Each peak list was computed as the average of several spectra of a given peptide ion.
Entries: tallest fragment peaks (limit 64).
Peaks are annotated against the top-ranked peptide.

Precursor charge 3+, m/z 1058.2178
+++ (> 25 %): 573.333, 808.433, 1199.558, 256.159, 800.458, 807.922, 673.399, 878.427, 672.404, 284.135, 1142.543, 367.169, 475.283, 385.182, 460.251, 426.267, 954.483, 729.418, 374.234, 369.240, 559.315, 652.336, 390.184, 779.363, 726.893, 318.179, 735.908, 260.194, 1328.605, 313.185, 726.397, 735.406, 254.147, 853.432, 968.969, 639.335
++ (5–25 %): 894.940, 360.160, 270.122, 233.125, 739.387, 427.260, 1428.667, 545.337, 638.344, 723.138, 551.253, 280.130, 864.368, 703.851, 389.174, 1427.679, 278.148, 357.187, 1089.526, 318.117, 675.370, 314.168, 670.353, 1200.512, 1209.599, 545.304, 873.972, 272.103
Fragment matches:
m/z 260.194: y2 +IK
m/z 374.234: y3 +N
m/z 475.283: y4 +T
m/z 638.344: y5 +Y
m/z 739.387: y6 +T
m/z 853.432: y7 +N
m/z 954.483: y8 +T
m/z 1142.543: y10 +GM
m/z 1199.558: y11 +G
m/z 1328.605: y12 +E
m/z 1427.679: y13 +V
m/z 256.159: b3 +AAL
m/z 369.240: b4 +L
m/z 426.267: b5 +G
m/z 573.333: b6 +F
m/z 672.404: b7 +V
m/z 729.418: b8 +G
m/z 800.458: b9 +A
m/z 545.337: a6
m/z 318.179: internal LGF
m/z 367.169: internal PWT-H2O
m/z 385.182: internal PWT
m/z 670.353: internal PWTIAT
m/z 1428.667: y13 iso1
Best candidate: AALLGFVGAPWTIATYIVEGGMTNTYTNIK [99%]
Theoretical neutral mass: 3171.6315 Da
Bond coverage: 18 of 29

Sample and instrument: Origin (species): Zea mays. Ions fragmented via CID.